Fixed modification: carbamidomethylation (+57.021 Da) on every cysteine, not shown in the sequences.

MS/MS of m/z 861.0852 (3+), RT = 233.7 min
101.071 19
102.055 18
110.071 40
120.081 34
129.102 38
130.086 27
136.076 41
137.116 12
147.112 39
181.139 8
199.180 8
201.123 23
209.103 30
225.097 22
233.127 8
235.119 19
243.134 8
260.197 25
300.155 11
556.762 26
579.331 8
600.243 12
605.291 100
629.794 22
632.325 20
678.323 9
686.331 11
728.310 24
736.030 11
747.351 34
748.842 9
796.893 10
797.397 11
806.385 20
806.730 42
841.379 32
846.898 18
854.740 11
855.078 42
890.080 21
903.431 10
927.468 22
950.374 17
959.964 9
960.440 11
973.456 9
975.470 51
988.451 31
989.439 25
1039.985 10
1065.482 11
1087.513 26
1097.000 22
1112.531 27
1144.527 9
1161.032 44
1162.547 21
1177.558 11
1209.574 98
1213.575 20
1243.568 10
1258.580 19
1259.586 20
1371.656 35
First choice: YPDSHQLFVGNLPHDIDENELK via the M+1 peak
Probability correct: 90%
Mods: none; Molecular formula: C115H170N30O38; Calculated monoisotopic mass: 2579.2292 Da; Bond coverage: 14 of 21; Protein match: Ras GTPase-activating protein-binding protein 2 (G3BP2, Q9UN86); Position in protein: 327-348; Protein's organism: Homo sapiens; Order taken from the database: Y1-H5, D15-I16, E18-E20
What each peak is:
101.071 19 Imm-Q
102.055 18 Imm-E
110.071 40 Imm-H
120.081 34 Imm-F
129.102 38 y1-H2O+
130.086 27 y1-NH3+
136.076 41 Imm-Y
137.116 12 unknown
147.112 39 y1+
181.139 8 unknown
199.180 8 unknown
201.123 23 unknown
209.103 30 unknown
225.097 22 internal SH
233.127 8 a2+
235.119 19 internal PH
243.134 8 internal EL
260.197 25 y2+
300.155 11 unknown
556.762 26 y9++
579.331 8 unknown
600.243 12 b5+
605.291 100 y10++
629.794 22 b11++
632.325 20 y5+
678.323 9 internal PDSHQL
686.331 11 b12++
728.310 24 b6+
736.030 11 unknown
747.351 34 y6+
748.842 9 unknown
796.893 10 y14++
797.397 11 y14++ iso1
806.385 20 unknown
806.730 42 unknown
841.379 32 b7+
846.898 18 unknown
854.740 11 parent-H2O+++
855.078 42 parent-NH3+++
890.080 21 unknown
903.431 10 unknown
927.468 22 unknown
950.374 17 unknown
959.964 9 unknown
960.440 11 unknown
973.456 9 unknown
975.470 51 y8+
988.451 31 b8+
989.439 25 unknown
1039.985 10 unknown
1065.482 11 unknown
1087.513 26 b9+
1097.000 22 unknown
1112.531 27 y9+
1144.527 9 b10+
1161.032 44 b20++
1162.547 21 unknown
1177.558 11 unknown
1209.574 98 y10+
1213.575 20 unknown
1243.568 10 unknown
1258.580 19 b11+
1259.586 20 b11+ iso1
1371.656 35 b12+

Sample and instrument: Sample organism: Homo sapiens. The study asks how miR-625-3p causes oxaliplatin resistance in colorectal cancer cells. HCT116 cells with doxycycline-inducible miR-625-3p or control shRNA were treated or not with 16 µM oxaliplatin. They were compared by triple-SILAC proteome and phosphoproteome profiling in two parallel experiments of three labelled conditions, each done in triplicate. The digestion used trypsin. These are HCD spectra.